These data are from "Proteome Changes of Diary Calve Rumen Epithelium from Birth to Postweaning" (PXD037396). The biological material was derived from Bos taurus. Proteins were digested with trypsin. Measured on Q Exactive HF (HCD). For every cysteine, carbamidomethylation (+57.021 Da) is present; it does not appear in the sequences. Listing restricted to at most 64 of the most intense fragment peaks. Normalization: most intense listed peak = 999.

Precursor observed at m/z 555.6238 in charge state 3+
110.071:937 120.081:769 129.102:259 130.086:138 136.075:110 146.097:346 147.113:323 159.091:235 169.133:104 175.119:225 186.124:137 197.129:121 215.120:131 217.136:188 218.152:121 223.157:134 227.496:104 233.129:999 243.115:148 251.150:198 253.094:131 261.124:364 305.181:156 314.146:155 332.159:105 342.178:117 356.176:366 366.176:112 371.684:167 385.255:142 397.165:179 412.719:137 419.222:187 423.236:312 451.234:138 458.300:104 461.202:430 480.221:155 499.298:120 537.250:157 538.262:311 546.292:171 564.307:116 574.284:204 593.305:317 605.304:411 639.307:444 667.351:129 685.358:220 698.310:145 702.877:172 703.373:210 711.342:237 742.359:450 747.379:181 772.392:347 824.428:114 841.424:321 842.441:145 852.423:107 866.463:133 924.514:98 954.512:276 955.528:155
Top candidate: [Delta:H(2)C(2)]-FSAELHLVHWNSAK
Estimated confidence: very likely
Precursor mass error: +1.5 ppm | Precursor neutral mass: 1663.850 Da | Order not shown by the fragments: F1-S2
Marked peaks: 110.071 H immonium, 120.081 F immonium, 129.102 y1-H2O, 130.086 y1-NH3, 146.097 a1, 147.113 y1, 159.091 W immonium, 218.152 y2, 233.129 a2, 243.115 b2-H2O, 251.150 int(LH), 261.124 b2, 305.181 y3, 314.146 b3-H2O, 332.159 b3, 356.176 b6^2, 371.684 y6^2, 412.719 b7^2, 419.222 y4, 461.202 b4, 546.292 y9^2, 574.284 b5, 605.304 y5, 667.351 y11^2, 702.877 y12^2, 703.373 y12^2 M+1, 711.342 b6, 742.359 y6, 824.428 b7, 841.424 y7, 954.512 y8